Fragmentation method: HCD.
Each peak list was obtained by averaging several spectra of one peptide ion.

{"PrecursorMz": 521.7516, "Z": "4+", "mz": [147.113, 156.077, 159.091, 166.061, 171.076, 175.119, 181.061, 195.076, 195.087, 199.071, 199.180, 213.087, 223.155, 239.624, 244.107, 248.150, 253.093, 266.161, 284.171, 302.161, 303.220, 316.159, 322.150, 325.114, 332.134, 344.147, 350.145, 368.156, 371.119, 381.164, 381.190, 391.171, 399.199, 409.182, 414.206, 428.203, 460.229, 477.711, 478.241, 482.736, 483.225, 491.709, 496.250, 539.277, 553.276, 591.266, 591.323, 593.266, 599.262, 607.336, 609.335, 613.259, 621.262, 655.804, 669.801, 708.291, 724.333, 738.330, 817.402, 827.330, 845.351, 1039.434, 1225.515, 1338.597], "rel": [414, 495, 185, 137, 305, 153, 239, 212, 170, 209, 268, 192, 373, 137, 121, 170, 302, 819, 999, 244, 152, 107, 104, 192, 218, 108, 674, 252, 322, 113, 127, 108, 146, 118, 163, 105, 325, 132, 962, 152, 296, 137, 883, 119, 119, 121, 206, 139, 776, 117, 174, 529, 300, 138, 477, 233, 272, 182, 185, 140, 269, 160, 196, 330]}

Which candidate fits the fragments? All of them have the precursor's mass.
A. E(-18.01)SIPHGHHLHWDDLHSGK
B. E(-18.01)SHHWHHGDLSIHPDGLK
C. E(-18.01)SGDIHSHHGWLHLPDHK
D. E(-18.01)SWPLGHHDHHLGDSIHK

Pick C, E(-18.01)SGDIHSHHGWLHLPDHK. Matching the b and y ions to the spectrum gives 2 for A, 2 for B, 17 for C and 4 for D.

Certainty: 0.99
What each peak is: [(147.11, "y1"), (159.09, "imm W"), (171.08, "a2"), (181.06, "b2-18"), (195.09, "int. HG"), (199.07, "b2"), (213.09, "int. PD"), (239.62, "y4-18(2+)"), (244.11, "int. GW"), (253.09, "int. DH"), (266.16, "y2-18"), (284.17, "y2"), (350.15, "int. PDH"), (371.12, "b4"), (381.16, "int. HGW"), (381.19, "y3-18"), (399.20, "y3"), (478.24, "y4-18"), (491.71, "b9(2+)"), (496.25, "y4"), (591.32, "y5-18"), (593.27, "a6"), (609.34, "y5"), (613.26, "b11(2+)"), (621.26, "b6"), (669.80, "b12(2+)"), (708.29, "b7"), (738.33, "b13(2+)"), (845.35, "b8"), (1039.43, "b10"), (1225.52, "b11"), (1338.60, "b12")]